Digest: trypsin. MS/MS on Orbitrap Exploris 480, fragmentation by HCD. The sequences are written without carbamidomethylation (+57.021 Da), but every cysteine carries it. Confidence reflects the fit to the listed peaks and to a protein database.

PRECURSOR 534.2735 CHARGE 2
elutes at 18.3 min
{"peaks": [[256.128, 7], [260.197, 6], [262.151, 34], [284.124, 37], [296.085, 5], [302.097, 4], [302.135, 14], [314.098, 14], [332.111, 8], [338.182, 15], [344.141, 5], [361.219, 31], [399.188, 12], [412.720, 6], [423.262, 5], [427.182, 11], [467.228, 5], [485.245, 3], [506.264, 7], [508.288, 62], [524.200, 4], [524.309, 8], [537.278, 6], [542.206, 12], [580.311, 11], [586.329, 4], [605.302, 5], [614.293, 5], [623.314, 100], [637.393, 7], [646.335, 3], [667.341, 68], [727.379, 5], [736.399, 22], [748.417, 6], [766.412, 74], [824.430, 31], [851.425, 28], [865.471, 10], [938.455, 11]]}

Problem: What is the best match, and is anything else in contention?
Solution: DSVVSLEYR, 99%

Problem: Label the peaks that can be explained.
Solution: 284.124 [b3-H2O], 302.135 [b3], 338.182 [y2], 467.228 [y3], 580.311 [y4], 667.341 [y5], 766.412 [y6], 865.471 [y7]
Probably mixed in: ESDLDFVSR [z=2] - 262.151 [y2], 332.111 [b3], 361.219 [y3], 508.288 [y4], 623.314 [y5], 736.399 [y6], 851.425 [y7], 938.455 [y8]